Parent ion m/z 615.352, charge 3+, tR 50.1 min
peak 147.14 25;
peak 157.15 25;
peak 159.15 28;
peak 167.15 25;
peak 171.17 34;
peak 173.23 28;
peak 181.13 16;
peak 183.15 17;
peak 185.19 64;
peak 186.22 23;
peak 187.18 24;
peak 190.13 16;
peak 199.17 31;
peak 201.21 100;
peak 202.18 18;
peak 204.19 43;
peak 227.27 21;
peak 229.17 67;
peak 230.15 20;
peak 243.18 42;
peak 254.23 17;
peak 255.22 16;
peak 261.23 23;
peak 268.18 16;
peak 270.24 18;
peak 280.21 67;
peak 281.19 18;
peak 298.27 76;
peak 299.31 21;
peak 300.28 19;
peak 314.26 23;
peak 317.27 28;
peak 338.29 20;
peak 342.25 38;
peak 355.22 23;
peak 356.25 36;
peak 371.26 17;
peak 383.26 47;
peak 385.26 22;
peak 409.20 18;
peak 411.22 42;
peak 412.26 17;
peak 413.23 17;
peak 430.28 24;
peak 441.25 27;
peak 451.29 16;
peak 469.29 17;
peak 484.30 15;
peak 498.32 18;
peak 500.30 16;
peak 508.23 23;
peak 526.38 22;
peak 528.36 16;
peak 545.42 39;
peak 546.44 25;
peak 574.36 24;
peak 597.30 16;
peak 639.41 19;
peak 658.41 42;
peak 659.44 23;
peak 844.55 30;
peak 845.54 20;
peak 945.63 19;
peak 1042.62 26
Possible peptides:
  VEPSIIYPTSVIDLIGK [0.99]
Formula: C86H142N18O26; Theoretical neutral mass: 1843.0343 Da; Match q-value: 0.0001; Source protein: Larval-specific very high density lipoprotein precursor (726182, A0A7M6UWP8); Position in protein: 1040-1056
Fragment annotation:
y1 147.14
y3^2 159.15
y2-NH3 187.18
a2 201.21
y2 204.19
b2 229.17
a3 298.27
y3 317.27
a4 385.26
b4 413.23
y4 430.28
b8-H2O^2 441.25
a5 498.32
b5 526.38
y5-NH3 528.36
y5 545.42
b6 639.41
y6 658.41
y6 13C 659.44
y8 844.55
y8 13C 845.54
y9 945.63
y10 1042.62

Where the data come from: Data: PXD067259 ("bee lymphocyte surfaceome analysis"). Derived from Apis mellifera. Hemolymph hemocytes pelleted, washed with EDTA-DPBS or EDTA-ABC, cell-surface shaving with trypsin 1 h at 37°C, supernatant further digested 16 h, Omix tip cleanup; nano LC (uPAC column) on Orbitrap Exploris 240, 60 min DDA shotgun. The protein sample was treated with trypsin for digestion. Run on Orbitrap Exploris 240, fragmented with HCD. Low-resolution MS/MS; allow 0.5 m/z on fragment masses.